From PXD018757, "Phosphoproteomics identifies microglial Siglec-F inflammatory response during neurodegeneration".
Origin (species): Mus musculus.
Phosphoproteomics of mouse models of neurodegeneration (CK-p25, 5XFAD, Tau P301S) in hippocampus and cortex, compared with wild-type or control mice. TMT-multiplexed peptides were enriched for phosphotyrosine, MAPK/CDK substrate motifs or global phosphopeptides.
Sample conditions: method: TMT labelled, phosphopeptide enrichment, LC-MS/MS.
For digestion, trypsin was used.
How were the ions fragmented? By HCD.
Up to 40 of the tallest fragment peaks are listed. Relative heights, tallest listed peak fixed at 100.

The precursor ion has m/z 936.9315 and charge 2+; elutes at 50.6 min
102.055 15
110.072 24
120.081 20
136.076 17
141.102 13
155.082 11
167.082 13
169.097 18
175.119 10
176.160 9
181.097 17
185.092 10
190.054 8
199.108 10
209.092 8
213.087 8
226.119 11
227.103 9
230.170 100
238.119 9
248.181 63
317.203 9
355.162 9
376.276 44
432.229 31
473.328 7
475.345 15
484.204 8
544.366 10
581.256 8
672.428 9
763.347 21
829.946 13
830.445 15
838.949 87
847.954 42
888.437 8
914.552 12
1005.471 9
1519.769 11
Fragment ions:
* 102.055 = immonium E
* 120.081 = immonium F
* 230.170 = tag ion
* 317.203 = b(1)
* 376.276 = y(1)
* 432.229 = b(2)
* 475.345 = y(2)
* 544.366 = y(3)-98
* 672.428 = y(4)-98
* 763.347 = b(5)-98
* 914.552 = y(6)-98
* 1005.471 = b(7)-98
Proposed peptide: (+229.16)-SDFS(+79.97)DLEQS(+79.97)VK(+229.16)
Posterior probability: 0.99
PTMs: a TMT 6/10/11-plex tag on the N-terminus, phosphorylation on S4, phosphorylation on S9 and a TMT 6/10/11-plex tag on K11; Chemical formula: C69[13C]8H125N15[15N]2O32P2; Monoisotopic mass: 1871.8361 Da; Intensity explained: 38%; Backbone bonds with an ion: 4 of 10; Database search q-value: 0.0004; Protein match: Semaphorin-4D (Sema4d, O09126); Organism: Mus musculus